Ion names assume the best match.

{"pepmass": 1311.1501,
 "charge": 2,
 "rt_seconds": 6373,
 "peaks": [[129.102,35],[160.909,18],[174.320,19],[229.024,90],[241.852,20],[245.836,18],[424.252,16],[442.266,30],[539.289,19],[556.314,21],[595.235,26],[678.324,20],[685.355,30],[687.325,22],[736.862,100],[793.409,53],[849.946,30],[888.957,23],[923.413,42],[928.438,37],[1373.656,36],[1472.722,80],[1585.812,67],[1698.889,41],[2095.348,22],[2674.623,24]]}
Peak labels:
ion	m/z
y5	595.24
y9	923.41
b5	556.31
b6 +E	685.36
b9 +AGD	928.44
b14	1373.66
b14^2	687.33
b15 +V	1472.72
b15^2	736.86
b16 +I	1585.81
b16^2	793.41
b17 +I	1698.89
b17^2	849.95
b5-NH3	539.29
b14-H2O^2	678.32
Sequence: KAQDIEAGDGTTSVVIIAGSLLDSC(cam)T
Chance of being right: 0.90
Lower-ranked matches: none found
Molecular formula: C109H185N29O43S
Calculated mass: 2620.2902 Da
Mass error: -1.7 ppm
Matched intensity: 66%
Cleavages seen: 8 of 25
Protein match: T-complex protein 1 subunit delta (CCT4, P50991)
Location: 96-121
Organism: Homo sapiens
Observed mass: 2620.286 Da

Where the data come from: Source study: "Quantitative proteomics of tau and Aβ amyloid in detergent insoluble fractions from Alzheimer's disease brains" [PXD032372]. Taxon: Homo sapiens. The sample: material: frontal cortex; clinical group: Alzheimer's disease. Protein digestion was performed with Lys-N. Spectra were recorded on Orbitrap Eclipse using HCD fragmentation.